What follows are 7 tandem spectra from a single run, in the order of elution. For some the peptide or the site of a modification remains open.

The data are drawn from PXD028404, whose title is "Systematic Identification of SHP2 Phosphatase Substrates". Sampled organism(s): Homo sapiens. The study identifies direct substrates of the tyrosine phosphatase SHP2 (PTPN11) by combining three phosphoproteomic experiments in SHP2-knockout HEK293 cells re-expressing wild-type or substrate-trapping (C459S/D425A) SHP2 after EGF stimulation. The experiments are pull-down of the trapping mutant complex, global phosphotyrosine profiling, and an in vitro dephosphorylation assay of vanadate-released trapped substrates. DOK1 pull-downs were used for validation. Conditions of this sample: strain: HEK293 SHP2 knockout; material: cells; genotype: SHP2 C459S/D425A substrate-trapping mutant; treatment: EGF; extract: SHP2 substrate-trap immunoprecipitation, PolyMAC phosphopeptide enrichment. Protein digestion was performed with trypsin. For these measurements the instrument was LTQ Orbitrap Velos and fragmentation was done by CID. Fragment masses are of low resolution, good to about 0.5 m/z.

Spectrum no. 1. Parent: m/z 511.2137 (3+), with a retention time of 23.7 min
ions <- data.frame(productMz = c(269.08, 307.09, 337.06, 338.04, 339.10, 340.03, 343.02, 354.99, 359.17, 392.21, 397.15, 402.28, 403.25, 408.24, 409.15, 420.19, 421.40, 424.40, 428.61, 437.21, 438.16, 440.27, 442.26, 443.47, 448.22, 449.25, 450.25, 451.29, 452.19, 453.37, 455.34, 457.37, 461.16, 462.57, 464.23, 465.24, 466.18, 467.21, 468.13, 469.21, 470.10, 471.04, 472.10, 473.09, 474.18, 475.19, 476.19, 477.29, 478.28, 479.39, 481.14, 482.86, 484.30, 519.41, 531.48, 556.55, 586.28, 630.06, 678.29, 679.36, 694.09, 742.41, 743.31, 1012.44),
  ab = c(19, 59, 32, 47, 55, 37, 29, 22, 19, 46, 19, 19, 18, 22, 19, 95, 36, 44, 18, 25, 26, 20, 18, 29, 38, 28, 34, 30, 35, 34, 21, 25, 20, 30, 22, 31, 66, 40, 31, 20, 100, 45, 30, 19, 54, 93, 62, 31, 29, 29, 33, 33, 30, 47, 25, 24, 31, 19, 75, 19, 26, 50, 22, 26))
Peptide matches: no peptide assigned

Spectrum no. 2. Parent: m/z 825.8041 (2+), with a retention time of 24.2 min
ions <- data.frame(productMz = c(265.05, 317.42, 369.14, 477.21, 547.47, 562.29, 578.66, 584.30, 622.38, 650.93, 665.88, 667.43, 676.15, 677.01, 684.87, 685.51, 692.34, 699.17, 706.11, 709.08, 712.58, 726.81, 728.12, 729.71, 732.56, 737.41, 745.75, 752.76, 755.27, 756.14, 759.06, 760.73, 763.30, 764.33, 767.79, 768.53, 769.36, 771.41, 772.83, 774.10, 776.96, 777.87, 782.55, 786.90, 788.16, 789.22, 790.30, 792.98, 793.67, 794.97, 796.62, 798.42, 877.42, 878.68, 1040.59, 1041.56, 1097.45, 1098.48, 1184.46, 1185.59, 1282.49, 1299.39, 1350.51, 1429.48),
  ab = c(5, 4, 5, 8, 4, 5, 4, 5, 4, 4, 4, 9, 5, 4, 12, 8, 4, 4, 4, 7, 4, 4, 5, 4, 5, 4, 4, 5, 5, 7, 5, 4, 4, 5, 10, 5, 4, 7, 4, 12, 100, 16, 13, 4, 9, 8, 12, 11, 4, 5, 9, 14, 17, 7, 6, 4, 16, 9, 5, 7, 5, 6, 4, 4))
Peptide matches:
#1 SPS[Phospho]DSGYSY[Phospho]ETIGK (0.60)
#2 S[Phospho]PSDSGYSY[Phospho]ETIGK (0.40)
What each peak is for the leading candidate: p-H3PO4^2 776.96, y7 877.42, y9 1097.45, y13^2 782.55, y12-H3PO4^2 684.87, b7 774.10, y6 790.30, y9 iso1 1098.48, b7-H2O 756.14, y11 1299.39, y8 1040.59, b4-H3PO4 369.14, b7-H3PO4 676.15, y11-NH3 1282.49, y10 1184.46, y8 iso1 1041.56, b8-H3PO4 763.30, b12-H2O 1429.48, y5 547.47

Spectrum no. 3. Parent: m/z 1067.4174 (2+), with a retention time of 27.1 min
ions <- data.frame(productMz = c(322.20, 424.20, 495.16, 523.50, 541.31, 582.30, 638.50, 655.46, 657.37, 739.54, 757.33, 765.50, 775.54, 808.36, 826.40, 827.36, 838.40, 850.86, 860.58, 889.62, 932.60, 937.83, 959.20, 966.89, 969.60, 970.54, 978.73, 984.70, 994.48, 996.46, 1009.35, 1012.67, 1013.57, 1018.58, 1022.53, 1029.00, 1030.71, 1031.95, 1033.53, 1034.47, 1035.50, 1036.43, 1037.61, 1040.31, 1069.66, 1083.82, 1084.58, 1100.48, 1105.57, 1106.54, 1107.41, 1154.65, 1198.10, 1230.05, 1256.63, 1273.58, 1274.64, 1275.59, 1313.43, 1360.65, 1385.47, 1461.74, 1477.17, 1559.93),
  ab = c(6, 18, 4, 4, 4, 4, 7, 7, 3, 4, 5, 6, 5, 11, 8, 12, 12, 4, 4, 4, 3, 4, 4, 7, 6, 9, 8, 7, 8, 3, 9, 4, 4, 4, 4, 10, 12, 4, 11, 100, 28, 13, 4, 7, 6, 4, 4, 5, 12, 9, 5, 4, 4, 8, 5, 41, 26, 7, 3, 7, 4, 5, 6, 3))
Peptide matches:
#1 QSY[Phospho]VDTSPAAPVSY[Phospho]ADM[Oxidation]R (0.50)
#2 QS[Phospho]YVDTSPAAPVSY[Phospho]ADM[Oxidation]R (0.35)
What each peak is for the leading candidate: y8 1034.47, y11 1273.58, y8 iso1 1035.50, y11 iso1 1274.64, y6 838.40, y9 1105.57, y9 iso1 1106.54, b5-H2O 655.46, y12 1360.65, y2 322.20, b6-NH3 757.33, y13 1461.74, b10 1100.48, y11-NH3 1256.63, b4-NH3 541.31

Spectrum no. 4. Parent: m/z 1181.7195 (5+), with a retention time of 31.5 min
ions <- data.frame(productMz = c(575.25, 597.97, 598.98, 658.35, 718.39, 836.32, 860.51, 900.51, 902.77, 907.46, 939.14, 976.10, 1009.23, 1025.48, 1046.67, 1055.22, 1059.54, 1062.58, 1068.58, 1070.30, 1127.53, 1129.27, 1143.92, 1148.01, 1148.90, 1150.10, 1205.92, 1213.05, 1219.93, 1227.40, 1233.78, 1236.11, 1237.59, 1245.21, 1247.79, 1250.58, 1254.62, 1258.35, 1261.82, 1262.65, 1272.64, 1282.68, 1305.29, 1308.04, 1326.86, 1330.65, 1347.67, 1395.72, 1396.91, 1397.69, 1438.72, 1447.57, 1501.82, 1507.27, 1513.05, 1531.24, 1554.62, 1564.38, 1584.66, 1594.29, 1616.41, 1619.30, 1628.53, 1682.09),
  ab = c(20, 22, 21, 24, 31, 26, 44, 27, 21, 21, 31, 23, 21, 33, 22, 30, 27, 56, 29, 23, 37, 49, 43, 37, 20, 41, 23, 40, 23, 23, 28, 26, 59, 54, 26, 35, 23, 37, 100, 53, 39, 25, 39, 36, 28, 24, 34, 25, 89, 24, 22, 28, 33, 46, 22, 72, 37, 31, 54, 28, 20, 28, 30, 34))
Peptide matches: not identified

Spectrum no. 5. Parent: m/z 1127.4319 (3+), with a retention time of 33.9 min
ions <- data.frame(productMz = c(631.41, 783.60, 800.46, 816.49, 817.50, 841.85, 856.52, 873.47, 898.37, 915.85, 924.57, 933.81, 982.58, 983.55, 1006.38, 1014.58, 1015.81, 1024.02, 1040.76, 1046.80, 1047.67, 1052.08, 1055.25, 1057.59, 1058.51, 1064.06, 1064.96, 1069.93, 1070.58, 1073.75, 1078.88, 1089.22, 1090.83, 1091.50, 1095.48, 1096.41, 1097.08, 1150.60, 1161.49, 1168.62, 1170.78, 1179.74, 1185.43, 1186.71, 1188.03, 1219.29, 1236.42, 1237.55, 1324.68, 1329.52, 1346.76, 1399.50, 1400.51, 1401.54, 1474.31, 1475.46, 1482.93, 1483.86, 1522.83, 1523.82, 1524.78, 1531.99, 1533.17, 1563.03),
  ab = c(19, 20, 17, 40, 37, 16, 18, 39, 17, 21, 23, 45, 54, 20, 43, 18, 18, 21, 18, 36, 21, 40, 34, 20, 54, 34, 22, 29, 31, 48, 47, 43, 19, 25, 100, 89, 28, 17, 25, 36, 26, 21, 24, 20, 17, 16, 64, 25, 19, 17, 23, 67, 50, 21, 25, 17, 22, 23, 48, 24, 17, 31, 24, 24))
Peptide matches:
#1 FPSGNQGGAGPSQGSGGGT[Phospho]GGSVYTEDNDDDLY[Phospho]G (0.40)
#2 FPSGNQGGAGPSQGS[Phospho]GGGTGGSVYTEDNDDDLY[Phospho]G (0.20)
#3 FPSGNQGGAGPSQGSGGGTGGS[Phospho]VYTEDNDDDLY[Phospho]G (0.15)
What each peak is for the leading candidate: y11 1399.50, y10 1236.42, b23-H2O^2 982.58, y11 iso1 1400.51, b32-H2O^2 1522.83, y8 1006.38, b9 816.49, b10 873.47, b24-H2O^2 1064.06, b32^2 1531.99, y10 iso1 1237.55, b32-H3PO4^2 1482.93, b24-H3PO4^2 1024.02, b12 1057.59, b6 631.41, b10-NH3 856.52, b15 1329.52, b26^2 1188.03, b21^2 898.37

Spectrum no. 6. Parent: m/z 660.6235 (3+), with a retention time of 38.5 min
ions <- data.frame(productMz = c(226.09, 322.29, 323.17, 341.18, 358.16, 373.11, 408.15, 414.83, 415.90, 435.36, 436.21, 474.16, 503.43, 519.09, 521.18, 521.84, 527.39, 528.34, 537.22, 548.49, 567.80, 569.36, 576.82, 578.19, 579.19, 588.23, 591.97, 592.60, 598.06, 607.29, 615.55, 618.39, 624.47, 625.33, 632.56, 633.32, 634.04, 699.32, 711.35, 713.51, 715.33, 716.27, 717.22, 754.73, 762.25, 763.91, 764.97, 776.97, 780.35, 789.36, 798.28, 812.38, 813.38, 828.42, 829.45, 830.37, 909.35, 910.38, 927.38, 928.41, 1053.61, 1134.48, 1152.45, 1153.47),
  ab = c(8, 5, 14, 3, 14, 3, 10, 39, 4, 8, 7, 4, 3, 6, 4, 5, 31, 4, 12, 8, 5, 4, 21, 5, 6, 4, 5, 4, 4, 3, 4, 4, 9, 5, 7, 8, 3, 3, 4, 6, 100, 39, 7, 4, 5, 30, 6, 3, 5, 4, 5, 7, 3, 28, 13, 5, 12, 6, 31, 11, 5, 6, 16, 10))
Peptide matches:
#1 EPNLTY[Phospho]EPQLPY[Phospho]VEK (0.85)
#2 EPNLT[Phospho]YEPQLPY[Phospho]VEK (0.15)
Intensity explained: 72%
What each peak is for the leading candidate: y5 715.33, y5 iso1 716.27, y6^2 414.83, b7 927.38, y8^2 527.39, y11^2 763.91, y6 828.42, b9^2 576.82, b9 1152.45, b3-H2O 323.17, y5^2 or y3-NH3 358.16, y6 iso1 829.45, b5-H2O 537.22, b7-H2O 909.35, b7 iso1 928.41, b9 iso1 1153.47, b10-H2O^2 624.47, b10^2 633.32, b9-H2O 1134.48, y10^2 713.51, b6 798.28, y8 1053.61, y9^2 591.97, b6-H2O 780.35, y4 618.39, b3 341.18

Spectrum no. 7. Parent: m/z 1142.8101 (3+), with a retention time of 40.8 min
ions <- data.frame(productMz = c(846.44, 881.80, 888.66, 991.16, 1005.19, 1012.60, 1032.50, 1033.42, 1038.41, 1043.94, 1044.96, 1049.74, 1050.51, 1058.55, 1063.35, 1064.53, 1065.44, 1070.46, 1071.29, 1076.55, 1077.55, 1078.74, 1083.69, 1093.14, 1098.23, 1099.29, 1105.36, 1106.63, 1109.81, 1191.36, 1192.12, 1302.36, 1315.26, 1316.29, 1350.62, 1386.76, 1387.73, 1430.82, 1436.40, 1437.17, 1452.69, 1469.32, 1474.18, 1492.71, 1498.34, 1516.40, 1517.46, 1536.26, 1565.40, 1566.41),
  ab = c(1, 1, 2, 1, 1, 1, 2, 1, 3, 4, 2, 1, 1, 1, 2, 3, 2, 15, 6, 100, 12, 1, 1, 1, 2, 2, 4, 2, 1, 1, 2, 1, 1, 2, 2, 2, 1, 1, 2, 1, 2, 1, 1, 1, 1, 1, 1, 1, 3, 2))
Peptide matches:
#1 LSPPSSSAASSY[Phospho]SFSDLNSTRGDADMY[Phospho]DLPK (0.50)
#2 LSPPSSSAAS[Phospho]SYSFSDLNSTRGDADMY[Phospho]DLPK (0.10)
#3 LSPPSSSAASS[Phospho]YSFSDLNSTRGDADMY[Phospho]DLPK (0.05)
#4 LS[Phospho]PPSSSAASSYSFSDLNSTRGDADMY[Phospho]DLPK (0.05)
What each peak is for the leading candidate: y29^3 1076.55, y29-H2O^3 or y29-NH3^3 1070.46, y30^3 1105.36, y28^3 1043.94, y28^2 1565.40, y15^2 888.66, y8 1032.50, y8 iso1 1033.42